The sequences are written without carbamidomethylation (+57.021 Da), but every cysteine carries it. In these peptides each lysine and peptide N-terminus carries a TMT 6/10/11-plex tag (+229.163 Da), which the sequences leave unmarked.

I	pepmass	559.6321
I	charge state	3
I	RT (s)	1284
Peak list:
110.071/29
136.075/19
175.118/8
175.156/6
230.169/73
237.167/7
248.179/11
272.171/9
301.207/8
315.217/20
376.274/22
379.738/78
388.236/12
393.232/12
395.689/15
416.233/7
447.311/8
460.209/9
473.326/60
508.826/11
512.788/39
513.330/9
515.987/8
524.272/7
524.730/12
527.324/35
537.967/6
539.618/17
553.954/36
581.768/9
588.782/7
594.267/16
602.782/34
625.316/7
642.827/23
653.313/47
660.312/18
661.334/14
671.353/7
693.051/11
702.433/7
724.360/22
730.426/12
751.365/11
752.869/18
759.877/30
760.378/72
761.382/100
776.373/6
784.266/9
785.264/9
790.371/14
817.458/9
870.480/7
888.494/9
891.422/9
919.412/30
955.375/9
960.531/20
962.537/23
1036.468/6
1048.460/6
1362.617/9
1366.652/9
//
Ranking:
  YMEHEERPK | almost certain
Modifications: only the fixed ones
Chemical formula: C68[13C]8H119N17[15N]2O21S
Matched intensity: 51%
Cleavages seen: 8 of 8
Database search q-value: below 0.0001
Protein's organism: Felis catus
Precursor neutral mass: 1675.874 Da
Fragment assignments:
imm. H	110.07
imm. Y	136.08
intact tag	230.17
y(2)++	237.17
y(3)++	315.22
y(1)	376.27
y(4)++	379.74
b(1)	393.23
b(4)++	395.69
b(5)++	460.21
y(2)	473.33
y(6)++	512.79
b(2)	524.27
b(6)++	524.73
parent-NH3+++	553.95
b(7)-NH3++	594.27
b(7)++	602.78
a(3)	625.32
y(8)++	642.83
b(3)	653.31
b(4)	790.37
y(5)-NH3	870.48
a(5)	891.42
b(5)	919.41
b(6)	1048.46

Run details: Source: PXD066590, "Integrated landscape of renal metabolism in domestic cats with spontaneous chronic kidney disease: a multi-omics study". Taxon: Felis catus. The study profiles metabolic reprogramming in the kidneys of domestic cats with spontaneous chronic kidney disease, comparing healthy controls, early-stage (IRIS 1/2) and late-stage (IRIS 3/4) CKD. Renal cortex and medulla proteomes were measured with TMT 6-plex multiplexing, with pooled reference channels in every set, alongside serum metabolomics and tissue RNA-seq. Recorded for this sample: material: kidney cortex. Protein digestion was performed with trypsin. MS/MS acquired on Orbitrap Fusion Lumos.